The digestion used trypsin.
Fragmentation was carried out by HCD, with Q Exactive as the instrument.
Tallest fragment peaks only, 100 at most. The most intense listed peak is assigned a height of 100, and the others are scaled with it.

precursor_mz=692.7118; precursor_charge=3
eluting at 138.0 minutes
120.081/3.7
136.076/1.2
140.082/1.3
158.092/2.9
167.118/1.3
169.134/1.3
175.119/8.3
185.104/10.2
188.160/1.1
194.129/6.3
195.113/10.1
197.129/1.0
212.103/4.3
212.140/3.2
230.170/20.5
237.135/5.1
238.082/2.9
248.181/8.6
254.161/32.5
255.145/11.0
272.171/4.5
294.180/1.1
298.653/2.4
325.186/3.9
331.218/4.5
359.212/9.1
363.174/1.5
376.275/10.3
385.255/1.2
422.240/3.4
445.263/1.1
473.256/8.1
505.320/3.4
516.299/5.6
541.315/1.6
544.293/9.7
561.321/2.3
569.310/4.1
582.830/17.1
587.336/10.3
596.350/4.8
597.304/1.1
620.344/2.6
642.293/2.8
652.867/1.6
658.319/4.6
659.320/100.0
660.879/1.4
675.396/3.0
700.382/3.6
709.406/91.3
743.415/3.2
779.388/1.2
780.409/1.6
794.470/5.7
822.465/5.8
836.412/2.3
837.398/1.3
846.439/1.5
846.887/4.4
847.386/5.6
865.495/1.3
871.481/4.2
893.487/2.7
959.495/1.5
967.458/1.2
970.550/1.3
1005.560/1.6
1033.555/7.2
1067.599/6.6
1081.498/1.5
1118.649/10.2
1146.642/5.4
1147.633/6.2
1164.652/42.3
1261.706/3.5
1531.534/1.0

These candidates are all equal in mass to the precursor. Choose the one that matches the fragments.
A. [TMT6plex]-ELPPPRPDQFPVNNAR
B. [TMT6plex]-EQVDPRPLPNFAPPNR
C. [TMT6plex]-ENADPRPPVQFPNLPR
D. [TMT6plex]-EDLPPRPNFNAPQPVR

Answer C: [TMT6plex]-ENADPRPPVQFPNLPR. Counting the matched b and y ions gives 3 for A, 5 for B, 17 for C and 3 for D.

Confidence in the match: 0.99
Annotation: 659.320 b4; 709.406 y12 2+; 1164.652 y10; 254.161 y2-H2O; 230.170 whole tag; 582.830 y10 2+; 255.145 y2-NH3; 195.113 int PP; 544.293 b3; 359.212 b1; 175.119 y1; 473.256 b2; 1067.599 y9; 1147.633 y10-NH3; 516.299 a3; 596.350 y5; 331.218 a1; 272.171 y2; 212.103 int PN; 871.481 y7; 569.310 int PPVQF; 325.186 int PVQ; 120.081 Imm-F; 422.240 int PPVQ; 743.415 y6; 675.396 int PRPPVQ; 158.092 y1-NH3; 642.293 b4-NH3; 780.409 b12-H2O 2+; 846.439 b13 2+; 660.879 y11 2+; 970.550 y8; 169.134 int PV-CO; 167.118 int PP-CO; 385.255 y3; 294.180 int PPV; 445.263 a2; 197.129 int PV